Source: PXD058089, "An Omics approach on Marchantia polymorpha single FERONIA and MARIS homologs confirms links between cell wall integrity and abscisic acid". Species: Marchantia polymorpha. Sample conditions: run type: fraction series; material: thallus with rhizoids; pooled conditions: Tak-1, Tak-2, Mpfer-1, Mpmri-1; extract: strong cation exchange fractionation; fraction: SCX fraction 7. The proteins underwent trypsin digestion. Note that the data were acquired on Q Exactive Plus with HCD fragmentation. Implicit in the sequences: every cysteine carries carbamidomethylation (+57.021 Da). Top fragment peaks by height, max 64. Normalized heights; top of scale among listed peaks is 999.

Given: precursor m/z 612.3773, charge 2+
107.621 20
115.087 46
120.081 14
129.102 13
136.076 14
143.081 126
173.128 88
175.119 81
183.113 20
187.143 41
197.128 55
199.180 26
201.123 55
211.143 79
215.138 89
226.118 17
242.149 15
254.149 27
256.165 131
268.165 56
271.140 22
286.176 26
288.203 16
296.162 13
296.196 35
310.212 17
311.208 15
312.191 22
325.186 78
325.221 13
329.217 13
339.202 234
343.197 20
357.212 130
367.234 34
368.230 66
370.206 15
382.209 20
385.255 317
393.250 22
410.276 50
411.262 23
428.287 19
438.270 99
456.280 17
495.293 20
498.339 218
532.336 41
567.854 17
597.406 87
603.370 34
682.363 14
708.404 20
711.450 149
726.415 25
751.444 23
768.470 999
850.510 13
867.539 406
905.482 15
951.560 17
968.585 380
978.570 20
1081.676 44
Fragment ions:
115.087 a2
143.081 b2
173.128 int(TV-CO)
175.119 y1
183.113 int(TV-H2O)
187.143 int(LT-CO)
197.128 int(LT-H2O)
201.123 int(TV)
211.143 int(LP)
215.138 int(LT)
256.165 b3
268.165 int(ALT-H2O)
271.140 int(VGN)
286.176 int(ALT)
288.203 y2
310.212 int(VLP)
329.217 a4
339.202 b4-H2O
357.212 b4
368.230 y3-NH3
370.206 int(VGNV)
385.255 y3
428.287 a5
438.270 b5-H2O
456.280 b5
495.293 b6-H2O
498.339 y4
532.336 y10-H2O^2
567.854 y11-H2O^2
597.406 y5
603.370 precursor-H2O^2
708.404 b8-H2O
711.450 y6
726.415 b8
751.444 y7-NH3
768.470 y7
850.510 y8-NH3
867.539 y8
951.560 y9-NH3
968.585 y9
1081.676 y10
Peptide candidates: {"AALTVGNVLPLR": "99%"}
Chemical formula: C55H98N16O15 | Theoretical neutral mass: 1222.7398 Da | Precursor mass error: +0.2 ppm | Share of listed intensity explained: 89% | Backbone bonds with an ion: 10 of 11 | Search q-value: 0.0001 | Neutral mass: 1222.740 Da | Stretches of unproven order: none